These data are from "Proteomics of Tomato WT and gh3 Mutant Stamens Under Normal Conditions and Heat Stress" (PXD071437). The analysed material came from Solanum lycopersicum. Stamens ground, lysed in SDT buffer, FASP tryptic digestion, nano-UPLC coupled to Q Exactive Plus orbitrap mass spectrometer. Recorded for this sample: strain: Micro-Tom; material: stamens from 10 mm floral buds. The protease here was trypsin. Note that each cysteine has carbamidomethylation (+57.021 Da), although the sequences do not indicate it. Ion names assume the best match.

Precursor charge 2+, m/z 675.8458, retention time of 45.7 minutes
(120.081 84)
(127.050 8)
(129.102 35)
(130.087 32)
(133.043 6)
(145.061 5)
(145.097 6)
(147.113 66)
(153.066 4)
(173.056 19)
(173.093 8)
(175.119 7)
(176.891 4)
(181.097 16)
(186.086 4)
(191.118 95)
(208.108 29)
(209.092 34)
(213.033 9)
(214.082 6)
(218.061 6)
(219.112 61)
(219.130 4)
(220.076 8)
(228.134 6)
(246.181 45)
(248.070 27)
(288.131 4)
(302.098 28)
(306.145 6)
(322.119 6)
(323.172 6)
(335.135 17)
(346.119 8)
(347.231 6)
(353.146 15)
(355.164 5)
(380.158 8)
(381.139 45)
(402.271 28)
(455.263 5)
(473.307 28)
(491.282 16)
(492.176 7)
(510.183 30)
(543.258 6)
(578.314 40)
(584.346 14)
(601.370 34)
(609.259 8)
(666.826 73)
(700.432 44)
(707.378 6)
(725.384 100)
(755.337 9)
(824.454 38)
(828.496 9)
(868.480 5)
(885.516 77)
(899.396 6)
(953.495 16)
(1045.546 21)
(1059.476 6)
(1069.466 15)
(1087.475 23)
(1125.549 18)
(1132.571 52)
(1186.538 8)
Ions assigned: 191.118: a2; 120.081: imm F; 885.516: y9; 147.113: y1; 219.112: b2; 1132.571: y11; 246.181: y2; 700.432: y7; 129.102: y1-H2O; 601.370: y6; 130.087: y1-NH3; 402.271: y4; 473.307: y5; 248.070: int SC; 1045.546: y10; 584.346: y6-NH3; 828.496: y8; 220.076: int SC-CO; 346.119: int CGQ; 218.061: int CG; 228.134: int QV; 306.145: b3; 133.043: imm C(cam); 868.480: y9-NH3; 288.131: b3-H2O; 186.086: int GQ
Peptide call: AFSCGQVQAGVVK, 99%
Modified residues: only the fixed ones
Monoisotopic mass: 1349.6762 Da
Precursor error: +0.6 ppm
Share of listed intensity explained: 53%
Backbone bonds with an ion: 10 of 12
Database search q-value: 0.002
Specificity: one end was not made by the enzyme
Stretches of unproven order: A1-F2, G10-V11